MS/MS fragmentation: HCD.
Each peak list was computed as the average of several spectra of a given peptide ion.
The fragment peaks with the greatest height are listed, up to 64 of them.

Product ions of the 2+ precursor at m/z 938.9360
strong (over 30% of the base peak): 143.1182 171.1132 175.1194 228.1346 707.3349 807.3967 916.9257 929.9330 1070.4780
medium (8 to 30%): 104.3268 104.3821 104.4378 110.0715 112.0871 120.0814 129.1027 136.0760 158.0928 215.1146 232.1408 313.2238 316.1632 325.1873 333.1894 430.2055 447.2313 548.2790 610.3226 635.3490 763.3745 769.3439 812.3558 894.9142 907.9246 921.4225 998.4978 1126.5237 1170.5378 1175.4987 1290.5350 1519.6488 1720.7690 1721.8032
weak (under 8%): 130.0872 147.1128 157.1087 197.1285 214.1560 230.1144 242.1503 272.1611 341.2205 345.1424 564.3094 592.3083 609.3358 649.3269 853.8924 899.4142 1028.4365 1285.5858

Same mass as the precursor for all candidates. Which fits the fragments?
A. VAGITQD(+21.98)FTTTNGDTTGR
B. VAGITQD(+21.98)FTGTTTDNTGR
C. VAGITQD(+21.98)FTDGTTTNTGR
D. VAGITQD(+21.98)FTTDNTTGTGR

Option C. The matched b and y ions number 9 for A, 10 for B, 14 for C and 11 for D.

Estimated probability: 99%
Matched peaks: 175.1194 = y1; 232.1408 = y2; 333.1894 = y3; 447.2313 = y4; 548.2790 = y5; 649.3269 = y6; 807.3967 = y8; 1170.5378 = y11; 853.8924 = y16 2+; 171.1132 = b2; 228.1346 = b3; 341.2205 = b4; 707.3349 = b7; 1070.4780 = b10; 157.1087 = y1-H2O; 158.0928 = y1-NH3; 215.1146 = y2-NH3; 316.1632 = y3-NH3; 430.2055 = y4-NH3; 143.1182 = a2; 313.2238 = a4; 929.9330 = precursor-H2O 2+; 230.1144 = TQ internal; 242.1503 = AGI internal; 272.1611 = GIT internal; 112.0871 = imm R-NH3; 120.0814 = imm F